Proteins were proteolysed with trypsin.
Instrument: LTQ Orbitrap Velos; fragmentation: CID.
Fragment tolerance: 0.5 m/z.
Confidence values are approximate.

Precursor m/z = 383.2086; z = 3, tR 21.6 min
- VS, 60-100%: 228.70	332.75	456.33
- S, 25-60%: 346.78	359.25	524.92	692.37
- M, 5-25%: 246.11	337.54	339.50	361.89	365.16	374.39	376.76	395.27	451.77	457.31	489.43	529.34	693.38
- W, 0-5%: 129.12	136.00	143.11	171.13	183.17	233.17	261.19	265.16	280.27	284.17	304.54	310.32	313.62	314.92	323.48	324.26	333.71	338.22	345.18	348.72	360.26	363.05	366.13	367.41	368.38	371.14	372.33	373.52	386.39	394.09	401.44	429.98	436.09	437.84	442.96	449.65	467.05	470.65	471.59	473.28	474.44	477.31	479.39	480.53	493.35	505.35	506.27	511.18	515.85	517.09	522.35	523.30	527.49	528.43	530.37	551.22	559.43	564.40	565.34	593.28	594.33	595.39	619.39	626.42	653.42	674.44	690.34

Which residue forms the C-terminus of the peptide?
R = arginine.

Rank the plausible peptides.
VAKDDYPLAR
Confidence: very high, 99%
Lower-ranked matches: none

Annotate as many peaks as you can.
171.13: b2 | 228.70: y4^2+ | 246.11: y2 | 265.16: b5^2+ | 310.32: y5^2+ | 346.78: b6^2+ | 359.25: y3 | 360.26: y3 isotope | 395.27: b7^2+ | 451.77: b8^2+ | 456.33: y4 | 457.31: y4 isotope | 489.43: y8^2+ | 524.92: y9^2+ | 529.34: b5 | 530.37: b5 isotope | 619.39: y5 | 692.37: b6 | 693.38: b6 isotope